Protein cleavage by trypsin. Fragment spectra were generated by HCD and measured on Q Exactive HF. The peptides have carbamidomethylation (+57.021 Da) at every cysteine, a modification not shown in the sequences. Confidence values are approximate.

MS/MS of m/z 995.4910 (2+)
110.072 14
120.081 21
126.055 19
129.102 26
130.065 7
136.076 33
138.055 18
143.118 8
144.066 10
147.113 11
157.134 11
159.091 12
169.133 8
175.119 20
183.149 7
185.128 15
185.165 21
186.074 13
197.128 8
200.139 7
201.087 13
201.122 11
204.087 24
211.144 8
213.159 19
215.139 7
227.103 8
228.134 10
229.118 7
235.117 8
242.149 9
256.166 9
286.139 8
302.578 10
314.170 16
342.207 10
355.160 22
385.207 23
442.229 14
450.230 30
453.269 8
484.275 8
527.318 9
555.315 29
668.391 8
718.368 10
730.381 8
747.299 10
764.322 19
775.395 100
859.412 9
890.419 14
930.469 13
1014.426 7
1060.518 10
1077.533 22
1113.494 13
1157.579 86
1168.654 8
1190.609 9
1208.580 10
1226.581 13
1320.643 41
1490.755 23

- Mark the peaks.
  120.081	F immonium
175.119	y1
185.165	a2
213.159	b2
342.207	b3
730.381	y6
859.412	y7
930.469	y8
1060.518	b9
1077.533	y9
1190.609	y10

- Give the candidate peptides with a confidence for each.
  LVELDDDIFAENVNLDR [very high, 99%]
Another precursor seems to contribute: AIAELGIYPAVDPLDSTSR, 2+, precursor 994.52. Ions: b2 185.128, b3 256.166, b4 385.207, y4 450.230, b6 555.315, y7 775.395, y8 890.419, y11 1157.579, y12 1320.643, y14 1490.755